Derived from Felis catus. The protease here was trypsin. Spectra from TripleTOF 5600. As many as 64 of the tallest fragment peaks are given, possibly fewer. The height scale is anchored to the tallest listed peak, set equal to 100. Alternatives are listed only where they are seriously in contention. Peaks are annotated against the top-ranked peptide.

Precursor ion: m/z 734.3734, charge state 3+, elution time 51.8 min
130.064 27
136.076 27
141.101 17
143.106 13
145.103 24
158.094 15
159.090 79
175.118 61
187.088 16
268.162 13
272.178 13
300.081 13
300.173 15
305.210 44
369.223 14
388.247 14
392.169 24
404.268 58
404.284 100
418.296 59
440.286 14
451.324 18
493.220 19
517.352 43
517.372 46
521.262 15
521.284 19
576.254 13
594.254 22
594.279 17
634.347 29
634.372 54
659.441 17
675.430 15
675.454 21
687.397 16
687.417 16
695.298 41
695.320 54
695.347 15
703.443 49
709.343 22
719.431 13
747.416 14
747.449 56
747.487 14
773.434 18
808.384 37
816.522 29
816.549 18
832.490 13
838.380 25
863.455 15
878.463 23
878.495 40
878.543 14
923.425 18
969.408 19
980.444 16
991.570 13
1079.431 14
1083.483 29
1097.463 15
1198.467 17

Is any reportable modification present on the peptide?
Yes, it bears an iTRAQ 8-plex tag on the N-terminus.

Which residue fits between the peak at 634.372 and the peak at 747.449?
The observed gap, 113.077, agrees with the residue mass of leucine or isoleucine (L/I), 113.084.

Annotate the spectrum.
y1 +R at 175.12; y7 at 838.38; y8 +M at 969.41; y9 +Q at 1097.46; b2 +[iTRAQ8plex]-SE at 521.28; b3 +L at 634.37; b4 +L at 747.45; b5 +M at 878.50; b6 +I at 991.57; y1-NH3 at 158.09; intact tag at 305.21

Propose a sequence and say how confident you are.
1. [iTRAQ8plex]-SELLMIIQMETQSSMR (confidence 99%)

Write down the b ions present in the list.
b2, b3, b4, b5 and b6.

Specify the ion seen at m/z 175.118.
m/z 175.118 is y1: the last residue (R), charge 1+.

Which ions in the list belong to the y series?
y1, y7, y8 and y9.